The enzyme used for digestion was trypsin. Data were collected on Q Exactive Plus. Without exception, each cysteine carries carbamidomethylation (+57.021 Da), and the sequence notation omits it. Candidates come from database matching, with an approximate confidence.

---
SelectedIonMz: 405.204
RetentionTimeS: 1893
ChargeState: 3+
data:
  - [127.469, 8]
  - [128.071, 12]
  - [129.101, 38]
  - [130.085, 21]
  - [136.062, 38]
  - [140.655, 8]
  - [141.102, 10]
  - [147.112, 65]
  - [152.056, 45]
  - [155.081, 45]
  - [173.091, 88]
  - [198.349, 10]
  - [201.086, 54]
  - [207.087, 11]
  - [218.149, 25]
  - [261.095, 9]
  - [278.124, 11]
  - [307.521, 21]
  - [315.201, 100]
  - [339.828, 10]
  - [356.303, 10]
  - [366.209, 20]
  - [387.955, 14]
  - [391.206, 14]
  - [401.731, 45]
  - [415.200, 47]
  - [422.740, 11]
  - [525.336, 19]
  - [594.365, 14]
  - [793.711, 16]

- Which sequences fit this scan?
  AELAHS[Phospho]PLPAK (prob. 0.99)

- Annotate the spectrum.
    147.112 y1 +K
  218.149 y2 +A
  315.201 y3 +P
  525.336 y5 +PL
  415.200 y7++ +HS[Phospho]
  201.086 b2 +AE
  129.101 y1-H2O
  130.085 y1-NH3
  594.365 y6-H3PO4
  366.209 y7-H3PO4++
  401.731 y8-H3PO4++
  173.091 a2